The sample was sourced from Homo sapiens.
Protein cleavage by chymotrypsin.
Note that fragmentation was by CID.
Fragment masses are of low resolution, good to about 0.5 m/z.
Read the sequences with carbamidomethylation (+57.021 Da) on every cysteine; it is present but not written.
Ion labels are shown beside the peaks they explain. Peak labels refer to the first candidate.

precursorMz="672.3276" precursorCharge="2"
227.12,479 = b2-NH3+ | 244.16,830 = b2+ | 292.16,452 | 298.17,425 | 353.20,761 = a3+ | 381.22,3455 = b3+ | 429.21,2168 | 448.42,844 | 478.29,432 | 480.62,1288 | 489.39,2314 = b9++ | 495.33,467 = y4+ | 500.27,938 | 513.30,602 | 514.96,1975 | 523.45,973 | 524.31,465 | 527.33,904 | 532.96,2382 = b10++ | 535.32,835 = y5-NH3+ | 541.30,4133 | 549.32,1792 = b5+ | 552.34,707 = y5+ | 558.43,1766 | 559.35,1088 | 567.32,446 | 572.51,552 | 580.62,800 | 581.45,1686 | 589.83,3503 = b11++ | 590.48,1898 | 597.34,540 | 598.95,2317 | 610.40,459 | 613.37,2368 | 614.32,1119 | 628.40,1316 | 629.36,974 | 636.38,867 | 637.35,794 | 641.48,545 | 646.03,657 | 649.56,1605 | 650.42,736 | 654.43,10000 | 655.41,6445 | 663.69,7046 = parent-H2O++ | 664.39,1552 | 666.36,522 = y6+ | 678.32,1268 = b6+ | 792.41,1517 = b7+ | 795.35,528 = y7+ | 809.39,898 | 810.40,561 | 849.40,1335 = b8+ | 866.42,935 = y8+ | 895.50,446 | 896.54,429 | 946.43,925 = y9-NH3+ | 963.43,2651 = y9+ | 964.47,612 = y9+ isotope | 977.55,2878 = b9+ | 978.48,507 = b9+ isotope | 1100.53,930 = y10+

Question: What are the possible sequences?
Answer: SRHPAENGKSNF
Certainty: very high

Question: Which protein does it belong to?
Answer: Beta-2-microglobulin (B2M, P61769), residues 31 to 42.

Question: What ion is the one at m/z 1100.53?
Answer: m/z 1100.53 represents y10+, namely the last 10 residues (HPAENGKSNF), charge 1+.

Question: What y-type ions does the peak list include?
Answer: y4, y5, y6, y7, y8, y9 and y10.